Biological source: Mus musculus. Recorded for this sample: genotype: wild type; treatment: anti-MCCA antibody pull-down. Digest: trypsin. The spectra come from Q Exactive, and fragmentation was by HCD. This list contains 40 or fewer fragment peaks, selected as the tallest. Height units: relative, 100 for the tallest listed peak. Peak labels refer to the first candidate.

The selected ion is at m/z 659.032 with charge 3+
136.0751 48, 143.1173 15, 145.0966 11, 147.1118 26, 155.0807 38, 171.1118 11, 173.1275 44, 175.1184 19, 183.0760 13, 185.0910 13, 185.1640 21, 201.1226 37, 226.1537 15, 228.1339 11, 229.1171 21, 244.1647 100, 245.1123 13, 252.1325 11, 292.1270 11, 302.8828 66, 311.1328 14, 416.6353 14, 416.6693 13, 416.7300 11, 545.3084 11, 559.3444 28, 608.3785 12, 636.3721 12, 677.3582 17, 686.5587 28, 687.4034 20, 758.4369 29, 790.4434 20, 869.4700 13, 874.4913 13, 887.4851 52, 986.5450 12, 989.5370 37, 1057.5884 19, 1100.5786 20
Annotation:
- 147.1118: y1
- 244.1647: y2
- 559.3444: y5
- 687.4034: y6
- 758.4369: y7
- 887.4851: y8
- 986.5450: y9
- 1057.5884: y10
- 155.0807: b2
- 252.1325: b3
- 677.3582: b7
- 790.4434: b8
- 989.5370: b10
- 226.1537: y2-18
- 869.4700: y8-18
- 545.3084: b6-18
- 143.1173: int AV-28
- 171.1118: int AV
- 201.1226: int VQ[Deamidated]-28
- 228.1339: int LN
- 229.1171: int VQ[Deamidated]
- 636.3721: int PPTLNL
Best hit: GPPPTLNLQAVQ[Deamidated]AQTTLPK
Certainty: 0.99
Modifications: deamidation on Q12; Molecular formula: C88H147N23O28; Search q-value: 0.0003; Protein match: Titin (Ttn, A2ASS6); Residues: 3829-3847; Organism: Mus musculus